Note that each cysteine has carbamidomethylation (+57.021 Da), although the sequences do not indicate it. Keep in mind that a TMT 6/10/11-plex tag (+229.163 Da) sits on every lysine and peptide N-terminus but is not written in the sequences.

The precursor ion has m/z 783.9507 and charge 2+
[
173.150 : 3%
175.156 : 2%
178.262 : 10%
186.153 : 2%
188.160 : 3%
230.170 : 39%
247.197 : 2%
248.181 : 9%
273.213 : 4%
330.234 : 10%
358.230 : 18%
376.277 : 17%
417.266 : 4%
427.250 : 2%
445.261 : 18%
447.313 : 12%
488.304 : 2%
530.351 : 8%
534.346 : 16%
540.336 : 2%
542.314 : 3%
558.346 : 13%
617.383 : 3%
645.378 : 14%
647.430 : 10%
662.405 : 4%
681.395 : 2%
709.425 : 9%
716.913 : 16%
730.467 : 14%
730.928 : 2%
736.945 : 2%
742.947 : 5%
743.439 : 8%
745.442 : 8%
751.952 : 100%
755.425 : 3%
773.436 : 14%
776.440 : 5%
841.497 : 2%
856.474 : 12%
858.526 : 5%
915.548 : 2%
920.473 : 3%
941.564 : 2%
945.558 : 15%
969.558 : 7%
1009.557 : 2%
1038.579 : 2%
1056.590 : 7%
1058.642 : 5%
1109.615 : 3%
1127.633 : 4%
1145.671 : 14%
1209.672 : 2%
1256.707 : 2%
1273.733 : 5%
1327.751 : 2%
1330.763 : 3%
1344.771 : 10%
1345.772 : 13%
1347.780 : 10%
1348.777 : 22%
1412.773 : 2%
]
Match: QSLSQM[+15.9949]LSAK
P(correct): 99%
Chemical formula: C61[13C]8H121N15[15N]2O21S | Calculated monoisotopic mass: 1565.8853 Da | Backbone bonds with an ion: 9 of 9 | Neutral mass: 1565.887 Da | Stretches of unproven order: none
Assignments: 230.170: cleaved tag, 330.234: a1, 358.230: b1, 376.277: y1, 417.266: a2, 427.250: b2-H2O, 445.261: b2, 447.313: y2, 530.351: a3, 534.346: y3, 540.336: b3-H2O, 558.346: b3, 617.383: a4, 645.378: b4, 647.430: y4, 730.467: y5-CH4SO, 745.442: a5, 751.952: prec-CH4SO^2, 755.425: b5-H2O, 773.436: b5, 856.474: b6-CH4SO, 858.526: y6-CH4SO, 920.473: b6, 945.558: y7-CH4SO, 969.558: b7-CH4SO, 1009.557: y7, 1056.590: b8-CH4SO, 1058.642: y8-CH4SO, 1127.633: b9-CH4SO, 1145.671: y9-CH4SO, 1209.672: y9

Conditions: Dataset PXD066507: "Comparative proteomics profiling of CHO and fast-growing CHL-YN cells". Material from Cricetulus griseus was analysed. Sample details: tmt channels: CHO-K1-IgG cells, CHL-YN-IgG cells, lung tissue (triplicates); fraction: 24. Proteins were digested with trypsin. Instrument: Orbitrap Fusion Lumos, HCD.